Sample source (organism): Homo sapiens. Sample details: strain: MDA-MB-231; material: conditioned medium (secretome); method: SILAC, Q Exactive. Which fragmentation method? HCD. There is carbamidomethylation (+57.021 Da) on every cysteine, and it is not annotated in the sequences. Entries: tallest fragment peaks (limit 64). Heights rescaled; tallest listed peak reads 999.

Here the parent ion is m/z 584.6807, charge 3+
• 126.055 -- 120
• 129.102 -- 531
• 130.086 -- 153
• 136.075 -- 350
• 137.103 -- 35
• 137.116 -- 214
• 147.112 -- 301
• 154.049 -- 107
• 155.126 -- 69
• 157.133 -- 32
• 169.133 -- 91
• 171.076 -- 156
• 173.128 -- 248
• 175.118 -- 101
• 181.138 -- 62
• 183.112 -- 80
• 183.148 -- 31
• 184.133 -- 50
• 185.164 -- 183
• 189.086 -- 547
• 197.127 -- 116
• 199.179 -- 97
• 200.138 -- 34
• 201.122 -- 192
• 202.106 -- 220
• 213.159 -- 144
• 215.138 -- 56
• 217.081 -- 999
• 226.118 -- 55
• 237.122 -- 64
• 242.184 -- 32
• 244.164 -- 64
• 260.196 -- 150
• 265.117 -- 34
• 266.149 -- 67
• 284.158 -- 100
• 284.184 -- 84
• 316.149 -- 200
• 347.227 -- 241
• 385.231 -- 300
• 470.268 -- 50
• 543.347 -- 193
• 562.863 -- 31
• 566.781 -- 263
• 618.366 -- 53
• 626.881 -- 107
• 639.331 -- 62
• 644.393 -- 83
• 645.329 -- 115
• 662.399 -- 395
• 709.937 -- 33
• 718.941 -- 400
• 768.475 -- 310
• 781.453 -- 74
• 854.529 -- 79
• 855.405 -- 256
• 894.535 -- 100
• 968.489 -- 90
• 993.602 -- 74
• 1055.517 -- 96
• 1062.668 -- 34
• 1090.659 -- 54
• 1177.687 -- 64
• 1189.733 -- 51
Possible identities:
#1 SEVLAERLPLTPVSLK (very high, 99%)
Explained intensity: 63%
Backbone bonds with an ion: 10 of 15
Source protein: Oncostatin-M-specific receptor subunit beta (OSMR, Q99650)
Protein positions: 23-38
Order not shown by the fragments: S1-E2, E6-L8, P9-L10, P12-V13
Peak assignments: y(1) at 147.112 | y(2) at 260.196 | y(3) at 347.227 | y(5) at 543.347 | y(6) at 644.393 | y(8) at 854.529 | y(11)(2+) at 626.881 | y(12)(2+) at 662.399 | y(13)(2+) at 718.941 | y(14)(2+) at 768.475 | b(2) at 217.081 | b(3) at 316.149 | y(1)-18 at 129.102 | y(1)-17 at 130.086 | y(2)-18 at 242.184 | y(4)-17(2+) at 215.138 | y(11)-17(2+) at 618.366 | y(13)-18(2+) at 709.937 | a(2) at 189.086 | int(PV-28) at 169.133 | int(SL-28) at 173.128 | int(SL-18) at 183.112 | int(VL-28) at 185.164 | int(PV) at 197.127 | int(SL) at 201.122 | int(VL) at 213.159 | int(PVS-18) at 266.149 | int(PVS) at 284.158 | int(LAER) at 470.268